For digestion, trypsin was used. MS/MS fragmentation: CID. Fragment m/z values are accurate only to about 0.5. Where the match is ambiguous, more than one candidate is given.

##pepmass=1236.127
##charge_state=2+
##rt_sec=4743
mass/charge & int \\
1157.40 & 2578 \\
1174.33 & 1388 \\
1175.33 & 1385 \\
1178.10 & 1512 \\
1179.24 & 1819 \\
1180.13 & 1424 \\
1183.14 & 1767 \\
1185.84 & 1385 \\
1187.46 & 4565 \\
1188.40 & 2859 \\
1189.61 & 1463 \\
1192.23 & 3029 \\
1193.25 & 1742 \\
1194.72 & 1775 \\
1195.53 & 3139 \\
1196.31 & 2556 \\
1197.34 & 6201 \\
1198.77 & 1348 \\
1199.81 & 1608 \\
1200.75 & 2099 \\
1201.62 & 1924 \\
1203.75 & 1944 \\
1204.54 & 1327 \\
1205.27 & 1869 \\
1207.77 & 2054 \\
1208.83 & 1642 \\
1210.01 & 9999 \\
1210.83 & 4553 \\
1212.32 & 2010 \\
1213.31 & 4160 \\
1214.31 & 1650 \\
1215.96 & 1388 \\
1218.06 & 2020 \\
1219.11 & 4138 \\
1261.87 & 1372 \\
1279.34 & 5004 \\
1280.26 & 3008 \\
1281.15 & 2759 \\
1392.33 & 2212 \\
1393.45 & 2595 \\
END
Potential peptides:
  LSNYAASSGEVLPQFLQVDAFSK | about even, 60%
  other | about even, 40%
Neutral mass: 2470.239 Da
What each peak is: 1279.34 is y11, 1192.23 is b12, 1174.33 is b12-H2O, 1193.25 is b12 M+1, 1280.26 is y11 M+1